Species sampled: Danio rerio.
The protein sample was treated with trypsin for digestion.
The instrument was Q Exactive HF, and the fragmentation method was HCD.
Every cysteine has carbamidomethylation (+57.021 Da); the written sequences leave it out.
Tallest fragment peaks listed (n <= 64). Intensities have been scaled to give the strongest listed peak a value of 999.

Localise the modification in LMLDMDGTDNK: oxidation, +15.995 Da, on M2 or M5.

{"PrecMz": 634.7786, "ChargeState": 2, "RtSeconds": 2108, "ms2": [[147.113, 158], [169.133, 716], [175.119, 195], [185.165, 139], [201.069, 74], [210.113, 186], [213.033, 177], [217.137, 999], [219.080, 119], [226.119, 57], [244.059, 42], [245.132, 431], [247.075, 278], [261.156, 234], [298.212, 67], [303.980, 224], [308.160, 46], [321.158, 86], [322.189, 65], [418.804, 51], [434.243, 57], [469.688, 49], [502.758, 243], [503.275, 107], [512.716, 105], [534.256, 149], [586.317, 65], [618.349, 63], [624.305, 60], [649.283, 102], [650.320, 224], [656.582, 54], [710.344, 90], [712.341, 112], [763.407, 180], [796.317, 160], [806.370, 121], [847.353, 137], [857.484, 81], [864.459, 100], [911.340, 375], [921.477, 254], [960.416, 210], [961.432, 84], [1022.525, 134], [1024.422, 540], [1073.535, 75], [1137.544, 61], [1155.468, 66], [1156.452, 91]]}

So it is M5: LMLDM(+15.99)DGTDNK. Evidence: b2 at 245.132, y8 at 911.340 and y9 at 1024.422. Fits M5. Does not fit M2.

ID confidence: near certain
Labelled peaks: y1 = 147.113 | y2 = 261.156 | y5 = 534.256 | y6 = 649.283 | y7 = 796.317 | y8 = 911.340 | y9 = 1024.422 | y9²⁺ = 512.716 | y10 = 1155.468 | b2 = 245.132 | a2 = 217.137
Probably co-isolated: MDTGTIM(+15.99)EQVK (2+, m/z 634.80): b2 = 247.075 | y5 = 650.320 | y6 = 763.407 | y8 = 921.477 | y9 = 1022.525 | y10 = 1137.544